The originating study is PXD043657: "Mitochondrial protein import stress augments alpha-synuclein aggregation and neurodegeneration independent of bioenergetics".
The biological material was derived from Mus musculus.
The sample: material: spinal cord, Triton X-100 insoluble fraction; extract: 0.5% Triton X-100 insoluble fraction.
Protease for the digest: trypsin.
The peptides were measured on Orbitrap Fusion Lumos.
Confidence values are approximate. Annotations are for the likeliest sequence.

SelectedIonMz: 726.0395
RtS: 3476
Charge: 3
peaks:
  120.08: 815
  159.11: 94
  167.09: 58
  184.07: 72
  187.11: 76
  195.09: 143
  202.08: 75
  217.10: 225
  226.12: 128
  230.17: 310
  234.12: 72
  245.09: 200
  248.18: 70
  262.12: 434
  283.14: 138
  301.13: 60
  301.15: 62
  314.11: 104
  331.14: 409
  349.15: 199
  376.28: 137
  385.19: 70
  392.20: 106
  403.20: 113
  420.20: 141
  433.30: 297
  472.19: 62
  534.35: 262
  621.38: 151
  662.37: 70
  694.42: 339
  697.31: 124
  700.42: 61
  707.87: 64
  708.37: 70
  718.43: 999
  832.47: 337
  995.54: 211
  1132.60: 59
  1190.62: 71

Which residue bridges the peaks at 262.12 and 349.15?
Gap 87.03: serine (S), residue mass 87.03.

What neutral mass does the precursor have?
That works out to 2175.097 Da: (m/z − 1.00728) × 3.

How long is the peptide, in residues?
Peptide length = 18 residues.

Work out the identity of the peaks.
376.28 y1
433.30 y2
534.35 y3
621.38 y4
718.43 y5
832.47 y6
995.54 y7
1132.60 y8
707.87 y11^2+
262.12 b2
349.15 b3
700.42 y5-H2O
245.09 b2-NH3
331.14 b3-H2O
234.12 a2
159.11 internal SV-CO
167.09 internal GH-CO
184.07 internal NS-H2O
187.11 internal SV
195.09 internal GH
202.08 internal NS
226.12 internal PQ
283.14 internal PQG
301.13 internal HY
301.15 internal NSV
420.20 internal PQGH
472.19 internal GHYN
697.31 internal PQGHYN
120.08 imm. F
230.17 intact tag
708.37 y11^2+ isotope

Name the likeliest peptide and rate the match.
1. FNSVVTNPQGHYNPSTGK[TMT6plex]: 0.99

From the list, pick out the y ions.
y1, y2, y3, y4, y5, y6, y7, y8 and y11.

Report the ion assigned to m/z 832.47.
For m/z 832.47, the assignment is y6: the last 6 residues (NPSTGK), charge 1+.